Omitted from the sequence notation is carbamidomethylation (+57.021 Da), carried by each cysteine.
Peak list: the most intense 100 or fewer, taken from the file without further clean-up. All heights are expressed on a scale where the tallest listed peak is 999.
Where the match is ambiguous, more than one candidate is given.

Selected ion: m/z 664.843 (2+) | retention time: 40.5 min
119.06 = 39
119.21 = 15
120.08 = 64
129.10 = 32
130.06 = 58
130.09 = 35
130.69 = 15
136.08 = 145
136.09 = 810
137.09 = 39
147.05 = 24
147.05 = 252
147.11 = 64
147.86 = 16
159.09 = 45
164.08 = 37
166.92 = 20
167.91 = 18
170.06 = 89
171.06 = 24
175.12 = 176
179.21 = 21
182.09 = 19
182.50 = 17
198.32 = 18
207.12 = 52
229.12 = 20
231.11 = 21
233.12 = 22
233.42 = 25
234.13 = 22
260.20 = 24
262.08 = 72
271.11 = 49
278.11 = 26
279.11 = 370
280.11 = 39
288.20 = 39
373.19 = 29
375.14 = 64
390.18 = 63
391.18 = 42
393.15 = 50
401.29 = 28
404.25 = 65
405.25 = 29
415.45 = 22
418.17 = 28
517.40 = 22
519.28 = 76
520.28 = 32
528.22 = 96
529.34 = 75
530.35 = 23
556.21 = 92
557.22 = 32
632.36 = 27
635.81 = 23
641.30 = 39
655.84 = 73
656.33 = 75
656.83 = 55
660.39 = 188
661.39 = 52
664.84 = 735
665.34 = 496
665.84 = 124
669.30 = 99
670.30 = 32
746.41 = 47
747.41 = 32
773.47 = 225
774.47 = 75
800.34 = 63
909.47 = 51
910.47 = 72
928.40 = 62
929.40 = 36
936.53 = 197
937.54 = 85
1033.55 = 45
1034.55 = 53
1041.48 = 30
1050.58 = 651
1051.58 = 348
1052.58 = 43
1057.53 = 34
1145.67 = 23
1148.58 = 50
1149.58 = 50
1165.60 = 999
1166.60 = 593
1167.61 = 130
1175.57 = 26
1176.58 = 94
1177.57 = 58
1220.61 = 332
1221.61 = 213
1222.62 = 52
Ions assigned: 175.12 y1, 288.20 y2, 401.29 y3, 529.34 y4, 660.39 y5, 773.47 y6, 936.53 y7, 1050.58 y8, 1165.60 y9, 164.08 b1, 279.11 b2, 393.15 b3, 556.21 b4, 669.30 b5, 800.34 b6, 928.40 b7, 1041.48 b8, 1033.55 y8-NH3, 1148.58 y9-NH3, 375.14 b3-H2O, 136.09 a1, 528.22 a4, 641.30 a5, 655.84 p-H2O++, 656.33 p-NH3++, 664.84 p++, 278.11 internal NY, 373.19 internal LMQ, 136.08 immonium Y, 137.09 a1 M+1, 280.11 b2 M+1, 530.35 y4 M+1, 557.22 b4 M+1, 656.83 p-NH3++ M+1, 661.39 y5 M+1, 665.34 p++ M+1, 665.84 p++ M+2, 670.30 b5 M+1, 774.47 y6 M+1, 929.40 b7 M+1, 937.54 y7 M+1, 1034.55 y8-NH3 M+1, 1051.58 y8 M+1, 1052.58 y8 M+2, 1149.58 y9-NH3 M+1, 1166.60 y9 M+1, 1167.61 y9 M+2
Best candidate: (+26.02)-HDNYLMQLLR (60%)

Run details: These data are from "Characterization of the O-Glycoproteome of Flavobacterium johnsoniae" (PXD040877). The sample analysed here came from Flavobacterium johnsoniae UW101. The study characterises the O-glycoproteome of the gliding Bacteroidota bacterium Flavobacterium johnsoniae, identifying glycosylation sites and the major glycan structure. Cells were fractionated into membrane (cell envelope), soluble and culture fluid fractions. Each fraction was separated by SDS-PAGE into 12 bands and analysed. Sample details: strain: UW101; extract: SDS-PAGE gel bands, trypsin digest. Proteolytic enzyme: trypsin. The instrument used was Orbitrap Fusion Lumos.